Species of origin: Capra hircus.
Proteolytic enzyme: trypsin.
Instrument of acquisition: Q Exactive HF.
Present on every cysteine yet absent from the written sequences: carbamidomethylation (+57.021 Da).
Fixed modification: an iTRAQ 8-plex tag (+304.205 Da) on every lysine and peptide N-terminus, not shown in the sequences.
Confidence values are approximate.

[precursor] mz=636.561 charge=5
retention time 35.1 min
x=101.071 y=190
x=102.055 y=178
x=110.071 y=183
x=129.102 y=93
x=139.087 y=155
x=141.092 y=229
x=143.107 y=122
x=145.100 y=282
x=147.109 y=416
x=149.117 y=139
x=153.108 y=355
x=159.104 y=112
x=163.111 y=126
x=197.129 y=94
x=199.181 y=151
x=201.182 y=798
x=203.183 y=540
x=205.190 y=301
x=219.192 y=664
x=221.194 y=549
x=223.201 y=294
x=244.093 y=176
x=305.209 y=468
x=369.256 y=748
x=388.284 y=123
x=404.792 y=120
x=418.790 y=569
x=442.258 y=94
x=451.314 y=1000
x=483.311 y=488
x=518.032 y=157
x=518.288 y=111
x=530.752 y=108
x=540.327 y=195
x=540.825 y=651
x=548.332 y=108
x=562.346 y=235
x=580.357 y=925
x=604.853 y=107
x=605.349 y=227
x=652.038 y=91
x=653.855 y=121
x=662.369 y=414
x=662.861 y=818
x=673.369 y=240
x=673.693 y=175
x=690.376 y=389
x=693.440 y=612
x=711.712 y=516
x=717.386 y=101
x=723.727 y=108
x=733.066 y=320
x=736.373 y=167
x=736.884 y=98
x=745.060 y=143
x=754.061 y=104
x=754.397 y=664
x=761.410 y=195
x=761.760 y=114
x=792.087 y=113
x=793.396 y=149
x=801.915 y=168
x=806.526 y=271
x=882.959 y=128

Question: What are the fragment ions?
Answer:
mz,ion
451.31,y1
580.36,y2
693.44,y3
806.53,y4
369.26,b1++
418.79,b2++
483.31,b3++
540.33,b4++
604.85,b5++
662.37,b6++
754.06,b11+++
562.35,y2-H2O
653.86,b6-NH3++
101.07,imm(Q)
102.06,imm(E)
305.21,intact tag

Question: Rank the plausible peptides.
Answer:
  KVENEDM(ox)NKDQILLEK - 0.99

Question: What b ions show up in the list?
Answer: b1, b2, b3, b4, b5, b6 and b11.

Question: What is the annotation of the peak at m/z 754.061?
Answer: m/z 754.061 is assigned as b11+++, that is, the first 11 residues (KVENEDMNKDQ), charge 3+.